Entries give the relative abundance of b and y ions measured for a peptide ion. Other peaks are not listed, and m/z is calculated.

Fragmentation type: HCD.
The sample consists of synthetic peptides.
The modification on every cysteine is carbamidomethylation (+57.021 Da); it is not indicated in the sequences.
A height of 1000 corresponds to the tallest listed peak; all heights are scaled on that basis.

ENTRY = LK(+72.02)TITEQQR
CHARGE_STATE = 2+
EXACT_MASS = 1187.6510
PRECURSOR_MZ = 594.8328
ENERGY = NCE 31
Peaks
175.12 [98] "y1"
303.18 [37] "y2"
314.21 [396] "b2"
331.17 [8] "y5(2+)"
415.26 [167] "b3"
431.24 [87] "y3"
528.34 [4] "b4"
538.29 [37] "y8(2+)"
560.28 [95] "y4"
629.39 [4] "b5"
661.33 [319] "y5"
774.41 [224] "y6"
875.46 [1000] "y7"
1014.55 [2] "b8"
1075.57 [43] "y8"

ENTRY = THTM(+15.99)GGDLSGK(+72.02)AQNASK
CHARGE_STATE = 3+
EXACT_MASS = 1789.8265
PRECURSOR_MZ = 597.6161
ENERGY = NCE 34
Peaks
147.11 [443] "y1"
234.14 [179] "y2"
239.11 [291] "b2"
409.72 [129] "y7(2+)"
547.28 [449] "y5"
618.32 [1000] "y6"
716.27 [733] "b7"
829.35 [291] "b8"
875.46 [536] "y8"
916.38 [237] "b9"

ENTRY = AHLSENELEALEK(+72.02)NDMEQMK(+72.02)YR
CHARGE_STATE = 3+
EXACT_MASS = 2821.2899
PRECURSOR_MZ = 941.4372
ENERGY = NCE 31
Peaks
175.12 [1000] "y1"
322.19 [66] "b3"
338.18 [967] "y2"
391.18 [504] "b7(2+)"
512.24 [186] "b9(2+)"
538.26 [58] "b5"
538.30 [278] "y3"
547.76 [254] "b10(2+)"
652.30 [150] "b6"
669.34 [572] "y4"
743.84 [107] "y10(2+)"
781.35 [388] "b7"
797.40 [452] "y5"
864.90 [130] "y12(2+)"
883.42 [338] "b15(2+)"
894.43 [203] "b8"
900.42 [254] "y13(2+)"
926.44 [156] "y6"
948.94 [90] "b16(2+)"
1023.47 [567] "b9"
1057.48 [236] "y7"
1077.49 [167] "b18(2+)"
1086.00 [192] "y16(2+)"
1094.51 [493] "b10"
1172.51 [342] "y8"
1207.60 [478] "b11"
1286.55 [591] "y9"
1307.60 [44] "y20(2+)"
1324.60 [64] "b21(2+)"
1336.64 [31] "b12"
1615.71 [87] "y11"

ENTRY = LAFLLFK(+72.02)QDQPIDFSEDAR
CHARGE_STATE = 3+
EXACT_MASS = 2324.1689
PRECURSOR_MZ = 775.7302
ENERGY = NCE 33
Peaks
175.12 [1000] "y1"
181.10 [126] "y3(2+)"
185.13 [323] "b2"
246.16 [604] "y2"
332.20 [517] "b3"
361.18 [202] "y3"
445.28 [311] "b4"
525.25 [186] "y9(2+)"
558.36 [154] "b5"
577.26 [199] "y5"
724.33 [281] "y6"
839.35 [827] "y7"
952.44 [281] "y8"
1049.49 [957] "y9"

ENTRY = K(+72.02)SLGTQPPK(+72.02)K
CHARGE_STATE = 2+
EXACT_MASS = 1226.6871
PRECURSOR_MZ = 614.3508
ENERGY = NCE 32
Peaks
147.11 [373] "y1"
288.16 [297] "b2"
344.19 [20] "b6(2+)"
347.23 [59] "y2"
392.71 [9] "b7(2+)"
401.24 [183] "b3"
414.23 [23] "y7(2+)"
444.28 [128] "y3"
458.26 [18] "b4"
541.30 [25] "b9(2+)"
541.33 [1000] "y4"
559.31 [18] "b5"
687.37 [44] "b6"
770.44 [64] "y6"
827.46 [316] "y7"
940.55 [271] "y8"
1027.58 [203] "y9"
1081.59 [8] "b9"

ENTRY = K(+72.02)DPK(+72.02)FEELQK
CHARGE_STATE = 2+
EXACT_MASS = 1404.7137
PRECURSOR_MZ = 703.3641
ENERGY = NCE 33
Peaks
147.11 [245] "y1"
275.17 [84] "y2"
316.15 [424] "b2"
388.26 [84] "y3"
413.20 [91] "b3"
517.30 [118] "y4"
545.79 [1000] "y8(2+)"
603.31 [26] "y9(2+)"
613.32 [31] "b4"
646.34 [171] "y5"
760.39 [29] "b5"
793.41 [390] "y6"
889.43 [43] "b6"
993.53 [124] "y7"
1018.47 [46] "b7"
1090.58 [934] "y8"
1205.60 [98] "y9"

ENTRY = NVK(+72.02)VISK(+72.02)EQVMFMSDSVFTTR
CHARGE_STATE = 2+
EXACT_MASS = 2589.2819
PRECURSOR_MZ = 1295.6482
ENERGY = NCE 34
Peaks
175.12 [244] "y1"
414.23 [181] "b3"
524.28 [1000] "y4"
623.35 [294] "y5"
710.38 [208] "y6"

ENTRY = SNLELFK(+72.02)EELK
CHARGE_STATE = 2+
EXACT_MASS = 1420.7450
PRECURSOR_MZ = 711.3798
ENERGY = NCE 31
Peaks
147.11 [249] "y1"
202.08 [1000] "b2"
260.20 [69] "y2"
315.17 [210] "b3"
389.24 [156] "y3"
433.24 [54] "y6(2+)"
444.21 [132] "b4"
517.26 [45] "b8(2+)"
518.28 [215] "y4"
557.29 [10] "b5"
610.84 [28] "y9(2+)"
638.33 [6] "b10(2+)"
704.36 [12] "b6"
718.40 [208] "y5"
865.47 [574] "y6"
978.55 [430] "y7"
1107.59 [333] "y8"
1220.68 [100] "y9"

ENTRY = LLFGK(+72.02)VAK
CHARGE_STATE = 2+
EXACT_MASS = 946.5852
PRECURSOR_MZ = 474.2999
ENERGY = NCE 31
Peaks
147.11 [102] "y1"
218.15 [51] "y2"
227.18 [331] "b2"
259.17 [6] "y4(2+)"
316.19 [12] "b5(2+)"
317.22 [122] "y3"
361.22 [70] "y6(2+)"
431.27 [11] "b4"
517.33 [56] "y4"
574.36 [286] "y5"
631.38 [29] "b5"
721.42 [1000] "y6"
801.49 [7] "b7"
834.51 [210] "y7"

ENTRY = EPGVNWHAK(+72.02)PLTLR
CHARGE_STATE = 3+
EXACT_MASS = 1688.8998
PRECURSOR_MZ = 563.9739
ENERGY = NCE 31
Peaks
175.12 [343] "y1"
284.12 [21] "b3"
288.20 [89] "y2"
300.20 [169] "y5(2+)"
383.19 [47] "b4"
389.25 [92] "y3"
497.24 [42] "b5"
502.33 [60] "y4"
504.30 [587] "y8(2+)"
597.34 [136] "y9(2+)"
599.39 [1000] "y5"
651.34 [97] "b11(2+)"
654.36 [512] "y10(2+)"
703.90 [58] "y11(2+)"
732.41 [357] "y12(2+)"
799.50 [262] "y6"
870.54 [616] "y7"
891.41 [37] "b8"
1007.60 [197] "y8"